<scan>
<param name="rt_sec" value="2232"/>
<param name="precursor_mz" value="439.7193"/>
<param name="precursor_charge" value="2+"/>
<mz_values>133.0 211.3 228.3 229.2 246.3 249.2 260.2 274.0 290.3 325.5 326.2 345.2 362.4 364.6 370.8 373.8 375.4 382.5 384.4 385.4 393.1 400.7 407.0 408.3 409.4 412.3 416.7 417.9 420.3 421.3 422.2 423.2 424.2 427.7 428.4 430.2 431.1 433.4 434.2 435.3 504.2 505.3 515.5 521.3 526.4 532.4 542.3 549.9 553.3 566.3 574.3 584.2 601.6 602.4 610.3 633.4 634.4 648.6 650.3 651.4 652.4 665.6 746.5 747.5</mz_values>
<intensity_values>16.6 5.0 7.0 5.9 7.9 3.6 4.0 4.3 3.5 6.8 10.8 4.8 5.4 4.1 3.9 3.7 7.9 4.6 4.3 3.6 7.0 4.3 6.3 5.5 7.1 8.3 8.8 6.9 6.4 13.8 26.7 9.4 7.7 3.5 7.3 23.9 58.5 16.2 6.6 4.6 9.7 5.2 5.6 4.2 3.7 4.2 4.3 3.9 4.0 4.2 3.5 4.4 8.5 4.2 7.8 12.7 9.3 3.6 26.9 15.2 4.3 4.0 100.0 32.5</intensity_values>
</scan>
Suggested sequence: ARFEELN
P(correct): 90%
Mods: none
Share of listed intensity explained: 38%
Cleavages seen: 3 of 6
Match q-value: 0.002
Cleavage: one end was not made by the enzyme
Stretches of unproven order: A1-R2, F3-E5
Peak identities:
y2	246.3
p-H2O++	431.1
y4 or b4	504.2
b5	633.4
y5	651.4
y5 isotope	652.4
b6	746.5
b6 isotope	747.5

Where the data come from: Organism of origin: Homo sapiens. Peptides were generated by digestion with trypsin. Instrument = LTQ Orbitrap Velos; fragmentation = CID. The fragment scans are low resolution (about ±0.5 m/z).